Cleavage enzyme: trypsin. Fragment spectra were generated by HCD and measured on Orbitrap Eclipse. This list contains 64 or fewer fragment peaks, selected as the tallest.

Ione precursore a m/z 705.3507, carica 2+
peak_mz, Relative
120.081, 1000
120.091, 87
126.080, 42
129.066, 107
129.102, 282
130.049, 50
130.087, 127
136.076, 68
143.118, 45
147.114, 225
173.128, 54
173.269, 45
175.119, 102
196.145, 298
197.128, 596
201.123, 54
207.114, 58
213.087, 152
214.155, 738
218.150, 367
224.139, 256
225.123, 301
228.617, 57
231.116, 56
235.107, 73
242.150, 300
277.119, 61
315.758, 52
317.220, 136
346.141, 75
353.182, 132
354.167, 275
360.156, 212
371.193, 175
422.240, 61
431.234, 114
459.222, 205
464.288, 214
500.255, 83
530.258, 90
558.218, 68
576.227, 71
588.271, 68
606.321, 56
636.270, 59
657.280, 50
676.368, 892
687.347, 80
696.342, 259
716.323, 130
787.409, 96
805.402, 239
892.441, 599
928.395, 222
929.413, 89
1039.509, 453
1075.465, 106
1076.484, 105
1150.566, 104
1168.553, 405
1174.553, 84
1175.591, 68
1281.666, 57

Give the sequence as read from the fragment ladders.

With a charge of 2+, the precursor at m/z 705.3507 amounts to 1408.687 Da as a neutral molecule.

We read the y series from the C-terminus, starting from water plus a proton (19.018):
y1 147.114: +128.096 = K
y2 218.150: +71.036 = A
y3 317.220: +99.070 = V
y4 464.288: +147.068 = F
y6 676.368: +212.080 = a gap consistent with D + P
y7 805.402: +129.034 = E
y8 892.441: +87.039 = S
y9 1039.509: +147.068 = F
y10 1168.553: +129.044 = E
The last y ion falls 241.14 short of MH+, which corresponds to a gap consistent with L/I + Q

From a start of one proton (1.007), the b ions read from the N-terminal end:
b2 242.150: +241.143 = a gap consistent with L/I + Q
b3 371.193: +129.043 = E

Combined: [241.143 Da]EFSE[212.080 Da]FVAK. These steps give only the mass of each gap.

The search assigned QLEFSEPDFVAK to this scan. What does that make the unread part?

241.143 = QL (calculated 241.143)
212.080 = PD (calculated 212.080)
Calculated mass 1408.687 Da; observed 1408.687 Da.

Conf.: very high, 99%
Identified fragments: {"120.081": "imm(F)", "676.368": "y6", "214.155": "a2", "892.441": "y8", "1039.509": "y9", "1168.553": "y10", "218.150": "y2", "225.123": "b2-NH3", "242.150": "b2", "129.102": "y1-H2O", "354.167": "b3-NH3", "696.342": "parent-H2O++", "224.139": "b2-H2O", "805.402": "y7", "147.114": "y1", "464.288": "y4", "360.156": "int(PDF)", "459.222": "int(PDFV)", "371.193": "b3", "213.087": "int(PD)", "317.220": "y3", "353.182": "b3-H2O", "716.323": "b6-H2O", "130.087": "y1-NH3", "1075.465": "b9-H2O", "530.258": "int(PDFVA)", "1174.553": "b10-H2O", "500.255": "b4-H2O", "235.107": "int(FS)", "588.271": "b5-NH3", "277.119": "int(EF)", "207.114": "int(FS-CO)", "201.123": "y2-NH3"}